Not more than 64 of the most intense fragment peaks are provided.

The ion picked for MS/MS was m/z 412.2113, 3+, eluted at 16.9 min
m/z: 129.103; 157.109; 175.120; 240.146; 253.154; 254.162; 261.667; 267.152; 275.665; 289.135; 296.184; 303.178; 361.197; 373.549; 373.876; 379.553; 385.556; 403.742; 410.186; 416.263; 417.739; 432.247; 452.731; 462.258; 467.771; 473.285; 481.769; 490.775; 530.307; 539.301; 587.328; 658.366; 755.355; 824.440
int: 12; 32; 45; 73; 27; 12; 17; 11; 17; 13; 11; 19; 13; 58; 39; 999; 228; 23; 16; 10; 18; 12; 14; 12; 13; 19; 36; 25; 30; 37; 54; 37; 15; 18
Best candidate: RRPS(ph)AGGGLQR (0.99)
Modified residues: phosphorylation on S4; Monoisotopic mass: 1233.6092 Da; Precursor error: +2.3 ppm; Matched intensity: 74%; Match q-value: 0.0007; Stretches of unproven order: P3-S4
Fragment annotation: 175.120 y1 | 303.178 y2 | 416.263 y3 | 473.285 y4 | 530.307 y5 | 587.328 y6 | 658.366 y7 | 157.109 b2(2+) | 289.135 b4(2+) | 410.186 b8(2+) | 824.440 y9-H3PO4 | 490.775 y10-H3PO4(2+) | 296.184 b2-NH3 | 240.146 b4-H3PO4(2+) | 275.665 b5-H3PO4(2+) | 361.197 b8-H3PO4(2+) | 417.739 b9-H3PO4(2+) | 481.769 b10-H3PO4(2+) | 379.553 precursor-H3PO4(3+) | 254.162 internal RP

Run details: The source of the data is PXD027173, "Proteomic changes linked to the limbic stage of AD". Derived from Homo sapiens. Postmortem brain regions affected in the limbic stage of Alzheimer's disease (Braak III-IV) were compared with control brains by global proteomics, acetylation stoichiometry and phosphoproteomics. The regions are total hippocampus, CA1, entorhinal cortex and perirhinal cortex. Only 7 runs are deposited here, all from Alzheimer's disease tissue, mostly phosphoproteome runs. Recorded for this sample: material: brain tissue, perirhinal cortex; clinical group: Alzheimer's disease (Braak stage III-IV); extract: Fe(III)-IMAC phosphopeptide enrichment. Proteins were digested with trypsin. Setup: Q Exactive HF, HCD.